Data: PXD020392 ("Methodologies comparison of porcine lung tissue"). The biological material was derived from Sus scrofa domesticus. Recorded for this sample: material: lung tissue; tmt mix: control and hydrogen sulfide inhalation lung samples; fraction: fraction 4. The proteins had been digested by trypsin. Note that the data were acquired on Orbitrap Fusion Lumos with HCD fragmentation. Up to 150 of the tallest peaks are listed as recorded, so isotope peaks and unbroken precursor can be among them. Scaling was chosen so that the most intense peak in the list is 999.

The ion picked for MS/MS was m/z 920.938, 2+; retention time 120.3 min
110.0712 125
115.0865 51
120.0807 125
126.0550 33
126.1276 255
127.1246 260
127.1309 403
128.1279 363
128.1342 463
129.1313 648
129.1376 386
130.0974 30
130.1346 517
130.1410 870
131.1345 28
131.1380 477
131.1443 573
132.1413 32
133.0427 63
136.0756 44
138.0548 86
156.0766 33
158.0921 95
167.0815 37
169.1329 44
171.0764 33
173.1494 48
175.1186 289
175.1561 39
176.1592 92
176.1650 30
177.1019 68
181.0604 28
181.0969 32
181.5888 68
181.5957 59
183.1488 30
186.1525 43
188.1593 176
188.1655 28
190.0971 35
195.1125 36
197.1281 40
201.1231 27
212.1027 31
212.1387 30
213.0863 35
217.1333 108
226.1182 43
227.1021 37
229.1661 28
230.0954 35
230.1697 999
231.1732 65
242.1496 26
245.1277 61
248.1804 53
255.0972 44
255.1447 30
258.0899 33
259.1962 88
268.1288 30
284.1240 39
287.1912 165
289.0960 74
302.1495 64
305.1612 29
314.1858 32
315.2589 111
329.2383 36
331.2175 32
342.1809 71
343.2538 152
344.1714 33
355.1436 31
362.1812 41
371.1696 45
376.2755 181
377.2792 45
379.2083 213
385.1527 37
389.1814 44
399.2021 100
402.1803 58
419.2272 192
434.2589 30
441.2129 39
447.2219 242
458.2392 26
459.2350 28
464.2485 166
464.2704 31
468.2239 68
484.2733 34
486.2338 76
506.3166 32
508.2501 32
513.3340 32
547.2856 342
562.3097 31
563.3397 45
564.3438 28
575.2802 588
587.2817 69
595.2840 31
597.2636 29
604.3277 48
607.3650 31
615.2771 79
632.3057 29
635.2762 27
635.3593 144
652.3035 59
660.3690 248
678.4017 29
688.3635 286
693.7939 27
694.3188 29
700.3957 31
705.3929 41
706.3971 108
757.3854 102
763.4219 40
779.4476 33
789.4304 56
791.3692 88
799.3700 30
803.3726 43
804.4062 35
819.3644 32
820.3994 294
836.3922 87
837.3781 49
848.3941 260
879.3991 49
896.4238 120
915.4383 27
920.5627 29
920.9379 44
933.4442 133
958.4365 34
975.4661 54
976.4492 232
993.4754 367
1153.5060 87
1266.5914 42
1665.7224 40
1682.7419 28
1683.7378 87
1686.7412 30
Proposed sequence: (+229.16)-GC(+57.02)QLC(+57.02)PPFGSEGFR - 99%
Modifications: a TMT 6/10/11-plex tag on the N-terminus, carbamidomethylation on C2 and carbamidomethylation on C5; Chemical formula: C77[13C]4H122N21[15N]O23S2; Intensity explained: 70%; Measured neutral mass: 1839.861 Da; Order not fixed by the main ion series: G12-F13
Matched peaks:
- imm F, 120.0807
- reporter ion, 126.1276
- reporter ion, 127.1246
- reporter ion, 127.1309
- reporter ion, 128.1279
- reporter ion, 128.1342
- reporter ion, 129.1313
- reporter ion, 129.1376
- reporter ion, 130.1346
- reporter ion, 130.1410
- reporter ion, 131.1345
- reporter ion, 131.1380
- reporter ion, 131.1443
- reporter ion iso1, 132.1413
- imm C(cam), 133.0427
- y1-NH3+, 158.0921
- y1+, 175.1186
- cleaved tag, 230.1697
- cleaved tag iso1, 231.1732
- a1+, 259.1962
- b1+, 287.1912
- internal PFG, 302.1495
- y2-NH3+, 305.1612
- internal PPF, 342.1809
- internal C(+57.02)PP, 355.1436
- y3-NH3+, 362.1812
- y3+, 379.2083
- internal PFGS, 389.1814
- internal PPFG, 399.2021
- internal C(+57.02)QL, 402.1803
- a2+, 419.2272
- b2+, 447.2219
- internal LC(+57.02)PP, 468.2239
- internal PPFGS, 486.2338
- y4+, 508.2501
- a3+, 547.2856
- b3+, 575.2802
- y5+, 595.2840
- internal PPFGSE, 615.2771
- y6-NH3+, 635.2762
- y6+, 652.3035
- a4+, 660.3690
- b4+, 688.3635
- y7+, 799.3700
- a5+, 820.3994
- b5+, 848.3941
- y8-NH3+, 879.3991
- y8+, 896.4238
- prec++, 920.9379
- y9-H2O+, 975.4661
- y9-NH3+, 976.4492
- y9+, 993.4754
- y10+, 1153.5060
- y11+, 1266.5914